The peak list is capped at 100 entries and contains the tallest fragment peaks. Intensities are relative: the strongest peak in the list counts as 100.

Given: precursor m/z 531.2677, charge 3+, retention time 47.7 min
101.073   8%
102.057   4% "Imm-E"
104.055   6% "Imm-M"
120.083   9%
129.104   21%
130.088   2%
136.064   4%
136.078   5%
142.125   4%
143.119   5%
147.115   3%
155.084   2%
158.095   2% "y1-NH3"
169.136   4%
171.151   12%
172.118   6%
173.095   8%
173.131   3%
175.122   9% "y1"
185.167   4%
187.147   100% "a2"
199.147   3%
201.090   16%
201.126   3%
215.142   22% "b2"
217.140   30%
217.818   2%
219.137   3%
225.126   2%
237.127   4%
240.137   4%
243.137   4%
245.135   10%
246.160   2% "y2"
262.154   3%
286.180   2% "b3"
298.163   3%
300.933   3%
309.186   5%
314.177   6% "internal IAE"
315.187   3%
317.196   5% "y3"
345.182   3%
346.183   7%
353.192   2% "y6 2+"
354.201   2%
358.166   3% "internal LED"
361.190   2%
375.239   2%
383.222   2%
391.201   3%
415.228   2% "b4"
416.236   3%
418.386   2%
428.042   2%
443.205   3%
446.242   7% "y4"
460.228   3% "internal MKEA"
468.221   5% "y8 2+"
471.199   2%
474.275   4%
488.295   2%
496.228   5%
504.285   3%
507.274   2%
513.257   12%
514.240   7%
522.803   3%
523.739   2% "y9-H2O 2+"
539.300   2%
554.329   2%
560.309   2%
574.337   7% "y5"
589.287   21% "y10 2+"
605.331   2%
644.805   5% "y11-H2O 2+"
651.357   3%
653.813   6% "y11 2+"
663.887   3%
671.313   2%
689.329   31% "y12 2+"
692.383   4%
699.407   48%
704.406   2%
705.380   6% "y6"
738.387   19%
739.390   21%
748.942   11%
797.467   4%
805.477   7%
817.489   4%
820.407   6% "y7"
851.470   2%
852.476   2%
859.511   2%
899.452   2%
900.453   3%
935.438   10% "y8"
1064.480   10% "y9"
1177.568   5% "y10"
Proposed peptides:
  TIAELEDDMKEAAR [99%]
Mods: none
Formula: C65H110N18O26S
Monoisotopic mass: 1590.7559 Da
Intensity explained: 41%
Bond coverage: 12 of 13
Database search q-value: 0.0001
Protein: UvrABC system protein B (uvrB, A0A1D2LJC5)
Protein positions: 616-629
Species: Brochothrix thermosphacta

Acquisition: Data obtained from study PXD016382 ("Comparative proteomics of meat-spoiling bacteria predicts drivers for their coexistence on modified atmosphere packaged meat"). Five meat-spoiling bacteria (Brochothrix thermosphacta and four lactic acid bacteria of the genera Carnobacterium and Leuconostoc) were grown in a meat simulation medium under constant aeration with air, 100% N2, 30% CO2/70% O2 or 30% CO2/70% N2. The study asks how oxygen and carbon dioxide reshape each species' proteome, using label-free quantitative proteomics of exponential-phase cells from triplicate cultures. Experimental condition: material: bacterial cells; medium: meat simulation medium; time: exponential growth phase. Proteolytic enzyme: trypsin. Note that the data were acquired on Q Exactive HF-X with HCD fragmentation.